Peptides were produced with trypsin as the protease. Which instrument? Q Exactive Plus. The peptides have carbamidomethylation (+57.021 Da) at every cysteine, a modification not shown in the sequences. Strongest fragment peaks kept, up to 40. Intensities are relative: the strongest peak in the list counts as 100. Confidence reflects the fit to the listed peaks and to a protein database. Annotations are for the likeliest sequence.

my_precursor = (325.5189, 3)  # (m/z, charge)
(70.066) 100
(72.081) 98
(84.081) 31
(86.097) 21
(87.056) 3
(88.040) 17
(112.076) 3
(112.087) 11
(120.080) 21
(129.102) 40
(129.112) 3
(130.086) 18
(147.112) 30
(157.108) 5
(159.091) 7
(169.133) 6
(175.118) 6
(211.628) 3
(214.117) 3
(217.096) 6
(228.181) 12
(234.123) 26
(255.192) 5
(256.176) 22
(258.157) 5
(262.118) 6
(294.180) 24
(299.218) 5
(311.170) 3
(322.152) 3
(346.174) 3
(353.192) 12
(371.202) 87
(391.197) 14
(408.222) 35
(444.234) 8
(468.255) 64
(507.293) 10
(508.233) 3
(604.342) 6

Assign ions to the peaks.
y1 at 147.112, y2 at 294.180, y3 at 408.222, y4 at 507.293, y5 at 604.342, b2 at 256.176, b3 at 371.202, b4 at 468.255, y1-H2O at 129.102, y1-NH3 at 130.086, y3-NH3 at 391.197, b2-NH3 2+ at 120.080, b3-H2O at 353.192, a1 at 129.112, a2 at 228.181, internal VN at 214.117, internal NF-CO at 234.123, internal NF at 262.118, internal PVN at 311.170, imm(P) at 70.066, imm(V) at 72.081, imm(K-NH3) at 84.081, imm(N) at 87.056, imm(D) at 88.040, imm(R-NH3) at 112.087

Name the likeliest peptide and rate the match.
RVDPVNFK (0.99)

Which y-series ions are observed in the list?
y1, y2, y3, y4 and y5.

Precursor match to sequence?
With a calculated m/z of 325.5188, the error comes to +0.4 ppm.

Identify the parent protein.
Hemoglobin subunit alpha (HBA, P01966, Bos taurus), residues 93 to 100.